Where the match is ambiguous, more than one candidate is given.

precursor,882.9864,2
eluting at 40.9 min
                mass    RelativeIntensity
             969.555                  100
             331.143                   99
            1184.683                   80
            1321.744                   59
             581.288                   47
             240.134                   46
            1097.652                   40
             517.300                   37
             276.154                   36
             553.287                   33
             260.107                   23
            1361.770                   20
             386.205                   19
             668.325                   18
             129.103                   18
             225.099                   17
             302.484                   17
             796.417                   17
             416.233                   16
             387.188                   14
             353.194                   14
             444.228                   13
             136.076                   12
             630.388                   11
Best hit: VC[Carbamidomethyl]AIHSKPLELLQEK
Confidence: 99%
Elemental formula: C78H133N21O23S
Monoisotopic mass: 1763.9604 Da
Error: -1.2 ppm
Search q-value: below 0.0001
Marked peaks:
* 276.154 = y(2)+
* 517.300 = y(4)+
* 630.388 = y(5)+
* 969.555 = y(8)+
* 1097.652 = y(9)+
* 1184.683 = y(10)+
* 1321.744 = y(11)+
* 260.107 = b(2)+
* 331.143 = b(3)+
* 444.228 = b(4)+
* 581.288 = b(5)+
* 668.325 = b(6)+
* 796.417 = b(7)+
* 1361.770 = b(12)+
* 129.103 = y(1)-H2O+
* 386.205 = y(3)-H2O+
* 387.188 = y(3)-NH3+
* 416.233 = a(4)+
* 225.099 = internal HS
* 353.194 = internal HSK

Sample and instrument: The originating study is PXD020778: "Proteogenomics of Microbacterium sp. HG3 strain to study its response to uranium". The material is from Microbacterium sp. Sample details: strain: HG3. Digestion protease: trypsin. MS/MS acquired on Q Exactive HF.